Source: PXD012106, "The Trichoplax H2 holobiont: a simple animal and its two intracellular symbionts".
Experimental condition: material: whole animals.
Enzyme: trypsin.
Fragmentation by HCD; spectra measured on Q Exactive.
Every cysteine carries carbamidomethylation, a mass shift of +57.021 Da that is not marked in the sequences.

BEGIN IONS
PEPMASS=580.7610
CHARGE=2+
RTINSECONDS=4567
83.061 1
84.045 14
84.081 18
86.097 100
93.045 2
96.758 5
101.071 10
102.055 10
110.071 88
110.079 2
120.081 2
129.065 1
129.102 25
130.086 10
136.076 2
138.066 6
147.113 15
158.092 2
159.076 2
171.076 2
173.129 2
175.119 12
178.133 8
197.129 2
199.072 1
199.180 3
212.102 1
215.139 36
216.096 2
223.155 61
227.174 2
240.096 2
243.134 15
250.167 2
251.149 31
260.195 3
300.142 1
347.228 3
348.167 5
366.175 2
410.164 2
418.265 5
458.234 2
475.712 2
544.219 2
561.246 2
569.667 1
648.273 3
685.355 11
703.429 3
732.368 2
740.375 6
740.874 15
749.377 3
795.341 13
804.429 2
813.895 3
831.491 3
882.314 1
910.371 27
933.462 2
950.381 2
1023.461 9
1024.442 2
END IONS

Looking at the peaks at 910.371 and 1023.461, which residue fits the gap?
The step is 113.090; leucine or isoleucine (L/I) has residue mass 113.084 and matches it.

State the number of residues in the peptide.
It contains 9 residues.

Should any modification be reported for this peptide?
Negative.

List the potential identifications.
HIDFSPCER [99%]

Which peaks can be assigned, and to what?
* 84.045 = immonium E-H2O
* 86.097 = immonium L/I
* 102.055 = immonium E
* 110.071 = immonium H
* 120.081 = immonium F
* 158.092 = y1-NH3
* 175.119 = y1
* 223.155 = a2
* 251.149 = b2
* 348.167 = b3-H2O
* 366.175 = b3
* 544.219 = y4-NH3
* 561.246 = y4
* 648.273 = y5
* 795.341 = y6
* 910.371 = y7
* 1023.461 = y8

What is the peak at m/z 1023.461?
That peak, m/z 1023.461, is y8: the last 8 residues (IDFSPCER), charge 1+.

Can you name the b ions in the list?
b2 and b3.

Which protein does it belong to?
Eukaryotic translation initiation factor 3 subunit B (TRIADDRAFT_21889, B3RPX9, Trichoplax adhaerens), residues 253 to 261.

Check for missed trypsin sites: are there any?
Count: 0.